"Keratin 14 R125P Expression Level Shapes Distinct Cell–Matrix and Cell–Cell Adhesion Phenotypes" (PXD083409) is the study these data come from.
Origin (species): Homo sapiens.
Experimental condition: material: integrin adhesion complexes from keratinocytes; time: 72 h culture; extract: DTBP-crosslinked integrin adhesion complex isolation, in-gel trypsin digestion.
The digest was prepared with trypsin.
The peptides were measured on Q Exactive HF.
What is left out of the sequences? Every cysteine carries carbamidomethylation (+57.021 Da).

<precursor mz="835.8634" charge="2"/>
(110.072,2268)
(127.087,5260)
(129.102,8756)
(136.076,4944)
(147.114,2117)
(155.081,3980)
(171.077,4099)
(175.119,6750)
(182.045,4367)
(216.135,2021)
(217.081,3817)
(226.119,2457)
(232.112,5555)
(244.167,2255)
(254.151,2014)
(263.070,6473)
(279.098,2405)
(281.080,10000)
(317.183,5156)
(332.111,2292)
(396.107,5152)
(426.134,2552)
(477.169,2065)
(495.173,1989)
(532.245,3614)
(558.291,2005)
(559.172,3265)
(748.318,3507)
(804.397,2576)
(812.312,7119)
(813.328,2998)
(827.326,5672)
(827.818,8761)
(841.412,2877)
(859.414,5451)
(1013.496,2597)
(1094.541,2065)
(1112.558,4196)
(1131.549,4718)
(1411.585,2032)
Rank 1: GATSSKPETPGVYDM[Oxidation]D
Assignment confidence: fairly confident, 90%
PTMs: oxidation on M15; Formula: C69H107N17O29S; Calculated mass: 1669.7141 Da; Precursor error: -1.1 ppm; Bond coverage: 5 of 15; Source protein: Laminin subunit alpha-3 (LAMA3, Q16787); Protein's organism: Homo sapiens; Precursor neutral mass: 1669.712 Da; Termini: one end was not made by the enzyme; Residues the ladder does not order: G1-T9, P10-G11, M15-D16
Assignments: 281.080 (y2), 812.312 (y7), 263.070 (y2-H2O), 859.414 (b9), 396.107 (y3), 136.076 (immonium Y), 1112.558 (b12), 217.081 (y2-CH4SO), 748.318 (y7-CH4SO), 559.172 (y4), 841.412 (b9-H2O), 1013.496 (b11), 426.134 (internal YDM[Oxidation]), 332.111 (y3-CH4SO), 1094.541 (b12-H2O), 254.151 (internal PGV), 495.173 (y4-CH4SO)